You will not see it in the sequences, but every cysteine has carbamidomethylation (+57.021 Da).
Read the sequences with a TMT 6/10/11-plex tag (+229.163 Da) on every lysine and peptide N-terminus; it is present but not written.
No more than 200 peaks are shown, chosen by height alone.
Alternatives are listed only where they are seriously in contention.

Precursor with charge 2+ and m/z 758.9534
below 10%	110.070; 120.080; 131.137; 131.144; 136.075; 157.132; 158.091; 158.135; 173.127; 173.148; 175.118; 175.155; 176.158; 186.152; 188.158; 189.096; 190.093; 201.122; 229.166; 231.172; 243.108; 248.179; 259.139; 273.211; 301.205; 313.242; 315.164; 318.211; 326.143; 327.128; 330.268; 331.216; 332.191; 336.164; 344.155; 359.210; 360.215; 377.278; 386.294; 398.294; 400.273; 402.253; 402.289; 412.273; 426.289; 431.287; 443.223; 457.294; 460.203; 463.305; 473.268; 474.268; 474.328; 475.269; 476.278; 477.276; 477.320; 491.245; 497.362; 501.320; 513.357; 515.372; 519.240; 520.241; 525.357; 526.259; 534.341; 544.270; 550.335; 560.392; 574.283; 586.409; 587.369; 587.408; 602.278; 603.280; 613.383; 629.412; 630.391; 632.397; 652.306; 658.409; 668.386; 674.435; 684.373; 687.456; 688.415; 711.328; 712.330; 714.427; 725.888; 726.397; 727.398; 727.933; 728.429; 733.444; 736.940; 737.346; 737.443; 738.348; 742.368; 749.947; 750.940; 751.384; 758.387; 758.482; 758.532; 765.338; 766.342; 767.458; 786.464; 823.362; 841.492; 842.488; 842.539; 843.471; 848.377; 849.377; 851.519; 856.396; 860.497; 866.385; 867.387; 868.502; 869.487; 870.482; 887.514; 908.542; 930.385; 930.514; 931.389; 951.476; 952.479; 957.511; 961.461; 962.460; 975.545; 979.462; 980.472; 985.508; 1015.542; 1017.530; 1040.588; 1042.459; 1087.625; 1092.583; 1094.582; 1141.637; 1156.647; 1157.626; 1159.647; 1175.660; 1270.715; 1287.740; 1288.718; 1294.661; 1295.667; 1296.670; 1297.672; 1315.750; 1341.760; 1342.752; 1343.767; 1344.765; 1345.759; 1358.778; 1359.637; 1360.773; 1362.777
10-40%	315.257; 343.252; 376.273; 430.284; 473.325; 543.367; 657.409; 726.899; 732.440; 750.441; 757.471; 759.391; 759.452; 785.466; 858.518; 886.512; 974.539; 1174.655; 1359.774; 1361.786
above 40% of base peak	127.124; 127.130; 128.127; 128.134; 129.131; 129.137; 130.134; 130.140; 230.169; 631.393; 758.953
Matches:
#1 ISINQTPGTK [very high]
Molecular formula: C61[13C]8H119N15[15N]2O20
Monoisotopic mass: 1515.9026 Da
Precursor mass error: -6.8 ppm
Share of listed intensity explained: 76%
Cleavages seen: 9 of 9
Observed mass: 1515.892 Da
Assigned peaks:
y4 631.393
tag ion 230.169
tag reporter 129.131
tag reporter 128.127
p^2 758.953
tag reporter 130.140
tag reporter 129.137
tag reporter 127.130
tag reporter 128.134
tag reporter 130.134
tag reporter 127.124
b2 430.284
b1 343.252
b5 785.466
b6 886.512
b4 657.409
y5 732.440
y1 376.273
a1 315.257
y9 1174.655
y7 974.539
b3 543.367
p-NH3^2 750.441
p^2+i 759.452
a5 757.471
a6 858.518
a3 515.372
y2 477.320
y6-H2O 842.488
y3 534.341
y6 860.497
y4+i 632.397
p-H2O^2 749.947
y6-NH3 843.471
y8 1087.625
int. NQ 243.108
tag ion+i 231.172
b2-H2O 412.273
a2 402.289
y4-H2O 613.383
b3-H2O 525.357
b6-H2O 868.502
a4 629.412
b9 1141.637
y5-H2O 714.427
b8 1040.588
y7-NH3 957.511
y9-NH3 1157.626
b6+i 887.514
p-NH3^2+i 750.940
b6-NH3 869.487
tag reporter 131.144
tag reporter 131.137
int. NQT 344.155
b4+i 658.409
y9-H2O 1156.647
int. SI-CO 173.127
b2+i 431.287
y7+i 975.545
b5+i 786.464
y9+i 1175.660
int. NQT-H2O 326.143
y1+i 377.278
y5+i 733.444
int. SI 201.122
b5-H2O 767.458
int. SIN 315.164
int. SINQ 443.223

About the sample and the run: The protease here was trypsin. Note that fragmentation was by HCD.